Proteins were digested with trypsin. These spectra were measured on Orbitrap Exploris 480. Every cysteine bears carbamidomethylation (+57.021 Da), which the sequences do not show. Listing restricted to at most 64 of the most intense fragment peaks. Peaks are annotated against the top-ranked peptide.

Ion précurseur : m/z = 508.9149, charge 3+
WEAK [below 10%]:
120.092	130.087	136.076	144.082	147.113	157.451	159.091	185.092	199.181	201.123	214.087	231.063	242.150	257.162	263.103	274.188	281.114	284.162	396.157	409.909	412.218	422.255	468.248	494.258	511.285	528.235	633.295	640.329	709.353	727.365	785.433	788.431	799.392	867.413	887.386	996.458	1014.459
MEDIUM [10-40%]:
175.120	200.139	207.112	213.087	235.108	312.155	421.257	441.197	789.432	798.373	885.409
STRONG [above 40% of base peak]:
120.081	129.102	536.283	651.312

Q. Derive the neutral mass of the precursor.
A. A neutral mass of 1523.723 Da follows from (m/z − 1.00728) × 3.

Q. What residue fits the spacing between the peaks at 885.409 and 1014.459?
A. The spacing of 129.050 matches glutamate (E), whose residue mass is 129.043.

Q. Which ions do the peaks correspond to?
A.
175.120 → y1
274.188 → y2
421.257 → y3
536.283 → y4
651.312 → y5
798.373 → y6
885.409 → y7
1014.459 → y8
200.139 → b2
412.218 → b4
511.285 → b5
640.329 → b6
727.365 → b7
257.162 → y2-17
633.295 → y5-18
867.413 → y7-18
996.458 → y8-18
494.258 → b5-17
312.155 → b6-17(2+)
709.353 → b7-18
185.092 → internal PD-28
207.112 → internal SF-28
213.087 → internal PD
231.063 → internal DD
235.108 → internal SF
263.103 → internal FD
441.197 → internal PDVE
528.235 → internal PDVES
120.081 → imm(F)

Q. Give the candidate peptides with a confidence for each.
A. AKPDVESFDDFVR
ID confidence: 0.98
Close rivals: none

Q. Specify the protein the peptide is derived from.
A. DNA, SC001 (AO090001000447, Q2UNA0, Aspergillus oryzae), residues 332 to 344.

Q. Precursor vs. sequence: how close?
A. With a calculated m/z of 508.9158, the error comes to -1.8 ppm.